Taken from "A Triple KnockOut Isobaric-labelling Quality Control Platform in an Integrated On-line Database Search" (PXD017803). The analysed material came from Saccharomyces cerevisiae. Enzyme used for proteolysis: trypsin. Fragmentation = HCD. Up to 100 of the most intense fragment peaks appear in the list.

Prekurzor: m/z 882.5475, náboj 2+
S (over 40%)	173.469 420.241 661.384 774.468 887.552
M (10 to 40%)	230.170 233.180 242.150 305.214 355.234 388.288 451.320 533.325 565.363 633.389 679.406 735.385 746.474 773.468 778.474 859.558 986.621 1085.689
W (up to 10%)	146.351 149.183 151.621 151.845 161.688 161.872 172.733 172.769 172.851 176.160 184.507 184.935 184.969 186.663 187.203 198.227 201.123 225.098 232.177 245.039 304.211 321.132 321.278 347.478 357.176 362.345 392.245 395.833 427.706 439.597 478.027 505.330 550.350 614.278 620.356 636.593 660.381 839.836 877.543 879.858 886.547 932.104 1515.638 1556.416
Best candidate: [iTRAQ8plex]-DLQLIVVNNK[iTRAQ8plex]
Chance of being right: 0.99
Formula: C65[13C]14H138N20[15N]2O22; Calculated mass: 1763.0766 Da; Explained intensity: 60%; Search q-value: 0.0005; Protein: Proteasome-interacting protein CIC1 (CIC1, P38779); Residues: 77-86; Precursor neutral mass: 1763.080 Da
Fragment annotation:
451.32,y1
565.36,y2
679.41,y3
778.47,y4
877.54,y5
420.24,b1
533.33,b2
661.38,b3
774.47,b4
887.55,b5
986.62,b6
1085.69,b7
392.25,a1
505.33,a2
633.39,a3
746.47,a4
859.56,a5
242.15,LQ internal
355.23,LQL internal
305.21,cleaved tag